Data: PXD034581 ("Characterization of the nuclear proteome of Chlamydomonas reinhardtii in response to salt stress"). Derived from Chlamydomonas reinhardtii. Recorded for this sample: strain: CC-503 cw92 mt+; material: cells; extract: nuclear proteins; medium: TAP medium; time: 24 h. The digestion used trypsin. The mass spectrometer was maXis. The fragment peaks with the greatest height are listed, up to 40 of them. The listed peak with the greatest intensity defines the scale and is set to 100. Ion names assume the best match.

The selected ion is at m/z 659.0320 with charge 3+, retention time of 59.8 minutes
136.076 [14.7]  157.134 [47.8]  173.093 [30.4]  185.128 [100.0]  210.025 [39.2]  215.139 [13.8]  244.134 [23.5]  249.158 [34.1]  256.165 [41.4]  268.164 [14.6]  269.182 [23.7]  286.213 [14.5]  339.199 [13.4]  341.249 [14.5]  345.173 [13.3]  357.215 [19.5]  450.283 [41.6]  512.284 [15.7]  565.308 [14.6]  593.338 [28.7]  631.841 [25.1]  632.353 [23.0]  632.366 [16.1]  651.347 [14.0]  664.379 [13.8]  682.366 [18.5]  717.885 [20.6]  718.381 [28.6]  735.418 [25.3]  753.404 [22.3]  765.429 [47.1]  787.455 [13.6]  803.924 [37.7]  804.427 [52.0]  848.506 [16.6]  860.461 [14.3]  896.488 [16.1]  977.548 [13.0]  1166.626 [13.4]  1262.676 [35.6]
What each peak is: 157.134: a2, 173.093: internal TA, 185.128: b2, 215.139: internal IT, 256.165: b3, 357.215: internal AAIT, 450.283: y3, 565.308: y4, 631.841: y11²⁺, 682.366: y12²⁺, 717.885: y13²⁺, 718.381: y6-NH3, 735.418: y6, 753.404: y14²⁺, 803.924: y15²⁺, 804.427: y15²⁺ isotope, 848.506: y7, 860.461: y16²⁺, 977.548: y8, 1262.676: y11
Putative peptide: LAAITAATPTSELGLDRFK
Confidence: secure
Modified residues: none; Monoisotopic mass: 1974.0786 Da; Error: -2.2 ppm; Intensity explained: 60%; Backbone bonds with an ion: 12 of 18; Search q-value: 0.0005; Protein match: RNA helicase (CHLRE_02g118300v5, A8JGT1); Measured neutral mass: 1974.074 Da; Stretches of unproven order: L1-A2, P9-S11, G14-L15, R17-K19